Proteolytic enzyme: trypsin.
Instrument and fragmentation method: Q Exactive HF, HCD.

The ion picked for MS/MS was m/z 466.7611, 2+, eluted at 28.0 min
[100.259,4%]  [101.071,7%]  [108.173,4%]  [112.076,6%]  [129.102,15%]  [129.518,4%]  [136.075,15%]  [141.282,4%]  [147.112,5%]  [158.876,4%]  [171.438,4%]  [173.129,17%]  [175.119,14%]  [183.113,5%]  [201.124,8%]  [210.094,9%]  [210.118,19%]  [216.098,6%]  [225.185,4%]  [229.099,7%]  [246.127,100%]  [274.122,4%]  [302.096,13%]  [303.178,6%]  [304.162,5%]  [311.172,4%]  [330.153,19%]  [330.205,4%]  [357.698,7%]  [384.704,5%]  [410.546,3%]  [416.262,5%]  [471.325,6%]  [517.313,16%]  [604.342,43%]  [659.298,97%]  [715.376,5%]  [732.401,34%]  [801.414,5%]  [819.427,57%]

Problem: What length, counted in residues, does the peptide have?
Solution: The peptide has 8 residues.

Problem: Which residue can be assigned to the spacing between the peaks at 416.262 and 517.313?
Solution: The gap amounts to 101.051; the matching residue is threonine (T) at residue mass 101.048.

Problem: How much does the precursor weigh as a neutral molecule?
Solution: Computed: 931.508 Da. Method: (m/z − 1.00728) × 2.

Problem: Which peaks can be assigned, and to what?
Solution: {"175.12": "y1", "303.18": "y2", "416.26": "y3", "517.31": "y4", "604.34": "y5", "732.40": "y6", "819.43": "y7", "201.12": "b2", "715.38": "y6-NH3", "357.70": "y6-H2O^2", "183.11": "b2-H2O", "311.17": "b3-H2O", "173.13": "a2", "101.07": "immonium Q"}

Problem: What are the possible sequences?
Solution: ISQSTIQR
Probability: 99%

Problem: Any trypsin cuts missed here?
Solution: None present.